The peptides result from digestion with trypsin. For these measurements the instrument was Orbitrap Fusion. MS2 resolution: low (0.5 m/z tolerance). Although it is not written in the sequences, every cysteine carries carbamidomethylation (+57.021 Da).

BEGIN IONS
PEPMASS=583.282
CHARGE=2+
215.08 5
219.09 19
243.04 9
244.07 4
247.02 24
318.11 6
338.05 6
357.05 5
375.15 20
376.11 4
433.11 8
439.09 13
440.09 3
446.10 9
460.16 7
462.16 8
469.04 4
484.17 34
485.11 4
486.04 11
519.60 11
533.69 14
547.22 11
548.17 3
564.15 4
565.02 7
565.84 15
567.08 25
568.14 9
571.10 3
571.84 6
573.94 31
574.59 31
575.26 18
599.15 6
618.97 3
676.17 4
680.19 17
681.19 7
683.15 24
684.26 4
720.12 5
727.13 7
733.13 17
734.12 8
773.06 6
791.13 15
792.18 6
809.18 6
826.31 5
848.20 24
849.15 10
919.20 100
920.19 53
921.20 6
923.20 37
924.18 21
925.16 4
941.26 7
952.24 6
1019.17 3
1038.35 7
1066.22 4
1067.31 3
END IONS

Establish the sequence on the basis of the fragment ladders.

For the precursor at m/z 583.282 in charge state 2+, the neutral mass is 1164.549 Da.

y ions in order from the C-terminus, measured from water plus a proton (19.018):
y? 375.15: +356.13 = an unresolved gap
y? 446.10: +70.95 = A
y? 547.22: +101.12 = T
y? 676.17: +128.95 = E
y? 733.13: +56.96 = G
y? 848.20: +115.07 = D
y? 919.20: +71.00 = A
y? 1066.22: +147.02 = F
Beyond the last y ion, up to the whole peptide (MH+): 99.34 = V

b ladder from the N-terminus, baseline proton = 1.007:
b2 247.02: +246.01 = a gap, perhaps D + M, or F + V, or M(+15.99) + V
b3 318.11: +71.09 = A
b4 433.11: +115.00 = D
b? 618.97: +185.86 = a gap, perhaps W, or A + D, or E + G, or S + V
b? 720.12: +101.15 = T
b? 791.13: +71.01 = A
b? 1019.17: +228.04 = a gap, perhaps D + L/I, or E + V, or M + P, or N + N
Last b ion to MH+ minus water: 128.38 = K/Q

From these steps alone: VFADGETA<gap 228.04>(K/Q).

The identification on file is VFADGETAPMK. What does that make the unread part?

228.04 Da is PM, whose residues add up to 228.093.
Calculated mass 1164.549 Da; observed 1164.549 Da.

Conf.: 99%
Identified fragments:
219.09: a2
247.02: b2
318.11: b3
357.05: y3-H2O
375.15: y3
376.11: y3 13C
433.11: b4
446.10: y4
460.16: y9^2
533.69: y10^2
547.22: y5
548.17: y5 13C
573.94: prec-H2O^2
618.97: b6
676.17: y6
720.12: b7
733.13: y7
734.12: y7 13C
773.06: b8-H2O
791.13: b8
792.18: b8 13C
848.20: y8
849.15: y8 13C
919.20: y9
920.19: y9 13C
1019.17: b10
1066.22: y10
1067.31: y10 13C